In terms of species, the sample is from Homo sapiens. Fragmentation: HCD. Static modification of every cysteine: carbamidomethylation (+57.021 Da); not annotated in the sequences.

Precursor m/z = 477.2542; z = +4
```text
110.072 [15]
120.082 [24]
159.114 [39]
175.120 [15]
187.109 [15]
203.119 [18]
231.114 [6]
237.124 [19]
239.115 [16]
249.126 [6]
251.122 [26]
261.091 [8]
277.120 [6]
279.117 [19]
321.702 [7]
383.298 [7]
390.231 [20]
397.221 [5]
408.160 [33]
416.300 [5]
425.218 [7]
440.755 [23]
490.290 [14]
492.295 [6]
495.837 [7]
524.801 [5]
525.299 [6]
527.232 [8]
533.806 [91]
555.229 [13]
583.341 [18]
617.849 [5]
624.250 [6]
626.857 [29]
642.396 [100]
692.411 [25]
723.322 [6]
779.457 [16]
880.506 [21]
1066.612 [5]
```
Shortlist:
#1 FMEFVSVSVTHPELKVG (highly likely)
Theoretical neutral mass: 1904.9706 Da
Mass error: +8.9 ppm
Intensity explained: 80%
Cleavages seen: 11 of 16
Organism: Homo sapiens
Measured neutral mass: 1904.988 Da
Residues the ladder does not order: F1-M2, P12-E13, L14-G17
Annotation: {"642.396": "y6", "533.806": "y10²⁺", "159.114": "int(VS-CO)", "408.160": "b3", "626.857": "y12²⁺", "251.122": "a2", "120.082": "imm. F", "440.755": "y8²⁺", "880.506": "y8", "390.231": "y7²⁺", "279.117": "b2", "583.341": "y11²⁺", "779.457": "y7", "110.072": "imm. H", "187.109": "int(VS)", "490.290": "y9²⁺", "555.229": "b4", "425.218": "int(SVTH)", "321.702": "y6²⁺", "525.299": "y10-NH3²⁺", "277.120": "int(EF)", "249.126": "int(EF-CO)", "723.322": "b6-H2O", "1066.612": "y10", "617.849": "y12-H2O²⁺", "416.300": "y4", "524.801": "y10-H2O²⁺"}